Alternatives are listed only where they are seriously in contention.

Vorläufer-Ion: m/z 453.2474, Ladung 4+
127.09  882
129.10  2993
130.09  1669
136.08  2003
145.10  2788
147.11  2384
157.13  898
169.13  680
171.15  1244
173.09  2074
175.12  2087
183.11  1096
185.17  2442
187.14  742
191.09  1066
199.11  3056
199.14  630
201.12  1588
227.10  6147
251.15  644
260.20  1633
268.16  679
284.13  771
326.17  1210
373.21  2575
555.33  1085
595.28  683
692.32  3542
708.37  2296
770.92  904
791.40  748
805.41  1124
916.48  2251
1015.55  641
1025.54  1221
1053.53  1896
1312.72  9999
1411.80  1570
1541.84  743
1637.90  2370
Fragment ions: 1312.72: y11 | 129.10: y1-H2O | 145.10: a2 | 147.11: y1 | 1637.90: y14 | 173.09: b2 | 136.08: immonium Y | 130.09: y1-NH3 | 260.20: y2 | 1411.80: y12 | 326.17: internal-PEV | 555.33: y5 | 770.92: y13++
Best candidate: ATPEVPLRPYMSAHLK
Estimated probability: 90%
Mods: none; Molecular formula: C82H132N22O22S; Monoisotopic mass: 1808.9607 Da; Matched intensity: 44%; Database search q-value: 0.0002; Species: Streptomyces rimosus; Order not shown by the fragments: A1-T2, P6-M11, S12-H14

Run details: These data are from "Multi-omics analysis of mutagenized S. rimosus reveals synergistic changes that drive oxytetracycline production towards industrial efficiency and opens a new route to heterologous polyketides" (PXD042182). The sample comes from Streptomyces rimosus subsp. rimosus. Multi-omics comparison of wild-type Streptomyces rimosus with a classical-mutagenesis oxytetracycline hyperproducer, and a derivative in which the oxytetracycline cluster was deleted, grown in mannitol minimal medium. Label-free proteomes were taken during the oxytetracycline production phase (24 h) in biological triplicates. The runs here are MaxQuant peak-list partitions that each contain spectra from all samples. Digest: trypsin. MS used: Q Exactive HF. Fragment m/z values are singly charged equivalents where a charge could be assigned, and as recorded otherwise.